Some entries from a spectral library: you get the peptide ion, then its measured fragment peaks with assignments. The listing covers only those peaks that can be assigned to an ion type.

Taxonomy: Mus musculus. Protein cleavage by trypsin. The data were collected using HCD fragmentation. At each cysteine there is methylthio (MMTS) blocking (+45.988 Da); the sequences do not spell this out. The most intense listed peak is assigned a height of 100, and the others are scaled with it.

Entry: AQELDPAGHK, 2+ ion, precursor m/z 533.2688
mz=84.045 int=5 (Imm-E-H2O) / mz=84.081 int=40 (Imm-K-NH3) / mz=86.097 int=5 (Imm-L/I) / mz=110.071 int=14 (Imm-H)
mz=129.102 int=41 (y1-H2O) / mz=130.086 int=7 (y1-NH3) / mz=147.113 int=16 (y1) / mz=172.107 int=7 (a2)
mz=183.076 int=41 (b2-NH3) / mz=200.103 int=82 (b2) / mz=284.172 int=8 (y2) / mz=312.118 int=9 (b3-NH3)
mz=329.145 int=25 (b3) / mz=341.193 int=10 (y3) / mz=363.178 int=7 (int(PAGH)) / mz=488.746 int=13 (y9-H2O(2+))
mz=489.238 int=11 (y9-NH3(2+)) / mz=509.283 int=100 (y5) / mz=557.261 int=5 (b5) / mz=624.310 int=27 (y6)
mz=737.394 int=27 (y7) / mz=848.428 int=12 (y8-H2O) / mz=866.437 int=49 (y8)
P(correct): 0.99

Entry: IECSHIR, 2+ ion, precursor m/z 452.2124
mz=84.045 int=10 (Imm-E-H2O) / mz=86.097 int=100 (Imm-L/I) / mz=102.055 int=6 (Imm-E) / mz=110.072 int=12 (Imm-H)
mz=175.119 int=15 (y1) / mz=215.139 int=30 (a2) / mz=243.134 int=15 (b2) / mz=386.664 int=10 (y6-H2O(2+))
mz=661.290 int=26 (y5) / mz=790.334 int=11 (y6)
P(correct): 0.85

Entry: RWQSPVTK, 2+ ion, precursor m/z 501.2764
mz=70.066 int=82 (Imm-P) / mz=72.081 int=28 (Imm-V) / mz=74.061 int=24 (Imm-T) / mz=84.081 int=49 (Imm-K-NH3)
mz=129.102 int=99 (y1-H2O) / mz=130.086 int=47 (y1-NH3) / mz=147.113 int=88 (y1) / mz=169.133 int=22 (int(PV-CO))
mz=185.092 int=15 (int(SP)) / mz=197.128 int=16 (int(PV)) / mz=230.150 int=28 (y2-H2O) / mz=248.160 int=100 (y2)
mz=319.163 int=17 (b5-H2O(2+)) / mz=428.230 int=15 (b7(2+)) / mz=471.246 int=12 (b3) / mz=492.275 int=16 (precursor-H2O(2+))
mz=492.770 int=29 (precursor-NH3(2+)) / mz=540.271 int=12 (b4-H2O) / mz=558.278 int=52 (b4) / mz=726.405 int=56 (a6)
mz=754.400 int=85 (b6) / mz=855.448 int=21 (b7)
P(correct): 0.90